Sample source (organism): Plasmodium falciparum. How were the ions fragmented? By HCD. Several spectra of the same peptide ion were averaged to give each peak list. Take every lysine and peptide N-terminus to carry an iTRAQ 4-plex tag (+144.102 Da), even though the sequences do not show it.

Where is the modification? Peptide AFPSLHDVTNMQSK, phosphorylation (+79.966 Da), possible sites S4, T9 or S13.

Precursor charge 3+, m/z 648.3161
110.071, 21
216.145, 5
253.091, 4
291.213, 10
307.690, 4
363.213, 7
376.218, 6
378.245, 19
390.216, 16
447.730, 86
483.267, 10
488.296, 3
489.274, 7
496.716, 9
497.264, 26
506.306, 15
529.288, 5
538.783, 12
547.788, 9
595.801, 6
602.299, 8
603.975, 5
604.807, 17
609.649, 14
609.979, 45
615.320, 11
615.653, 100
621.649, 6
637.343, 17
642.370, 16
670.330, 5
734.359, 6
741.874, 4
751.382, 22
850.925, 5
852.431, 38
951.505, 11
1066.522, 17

The modification resides on S4; written in full, AFPS[Phospho]LHDVTNMQSK. y6 at 852.431, y7 at 951.505 and y8 at 1066.522 will fit S4 but will not fit T9. Ion(s) y2 at 378.245, y5 at 751.382 and y6 at 852.431: match for S4, no match for S13.

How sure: 0.99
Ions assigned:
ion	m/z
immonium H	110.071
b1	216.145
internal HD	253.091
y1	291.213
b2	363.213
y2	378.245
b6-H3PO4^2	390.216
b7-H3PO4^2	447.730
y3-H2O	488.296
y3-NH3	489.274
b7^2	496.716
b8-H3PO4^2	497.264
y3	506.306
b4-H3PO4	529.288
b9-H3PO4^2	547.788
y9^2	602.299
b10-H3PO4^2	604.807
p-H3PO4^3	615.653
y4	637.343
b5-H3PO4	642.370
b11-H3PO4^2	670.330
y5-NH3	734.359
y12-H3PO4^2	741.874
y5	751.382
y6	852.431
y7	951.505
y8	1066.522